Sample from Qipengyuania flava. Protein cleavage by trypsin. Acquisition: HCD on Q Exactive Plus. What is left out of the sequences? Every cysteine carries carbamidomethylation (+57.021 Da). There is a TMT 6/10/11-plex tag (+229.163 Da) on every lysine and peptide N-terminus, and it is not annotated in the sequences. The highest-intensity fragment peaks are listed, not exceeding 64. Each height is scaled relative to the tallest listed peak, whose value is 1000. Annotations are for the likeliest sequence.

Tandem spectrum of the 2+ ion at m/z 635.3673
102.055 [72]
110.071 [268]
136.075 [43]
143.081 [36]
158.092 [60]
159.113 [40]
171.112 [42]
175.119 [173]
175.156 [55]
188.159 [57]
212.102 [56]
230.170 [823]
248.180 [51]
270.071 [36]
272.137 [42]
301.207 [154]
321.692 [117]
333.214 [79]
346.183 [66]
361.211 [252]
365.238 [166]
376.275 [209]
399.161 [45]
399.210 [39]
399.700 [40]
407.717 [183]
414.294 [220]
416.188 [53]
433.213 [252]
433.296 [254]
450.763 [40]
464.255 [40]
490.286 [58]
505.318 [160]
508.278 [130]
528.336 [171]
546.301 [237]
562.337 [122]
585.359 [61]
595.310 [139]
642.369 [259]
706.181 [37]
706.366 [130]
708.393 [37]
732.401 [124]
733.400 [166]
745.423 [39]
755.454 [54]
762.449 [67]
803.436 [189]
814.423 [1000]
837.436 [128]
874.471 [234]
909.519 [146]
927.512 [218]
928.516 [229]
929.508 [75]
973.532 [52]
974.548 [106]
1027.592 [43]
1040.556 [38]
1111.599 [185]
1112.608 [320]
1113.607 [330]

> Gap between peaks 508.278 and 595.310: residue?
The peaks are 87.032 apart, matching serine (S) with residue mass 87.032.

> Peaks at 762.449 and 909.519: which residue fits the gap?
The two peaks differ by 147.070; this matches phenylalanine (F), residue mass 147.068.

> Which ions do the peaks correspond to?
376.275 is y1, 433.296 is y2, 562.337 is y3, 762.449 is y5, 909.519 is y6, 361.211 is b1, 508.278 is b2, 595.310 is b3, 708.393 is b4, 837.436 is b5, 745.423 is y5-NH3, 333.214 is a1, 102.055 is imm(E), 230.170 is cleaved tag

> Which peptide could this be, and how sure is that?
MFSLEGK (prob. 99%)
Probable second peptide in the scan: AINGNDIVAASVLSGNR (3+, m/z 634.02): 175.119 is y1, 346.183 is y3, 414.294 is b2, 433.213 is y4, 528.336 is b3, 546.301 is y5, 732.401 is y7, 803.436 is y8, 814.423 is b6, 874.471 is y9, 927.512 is b7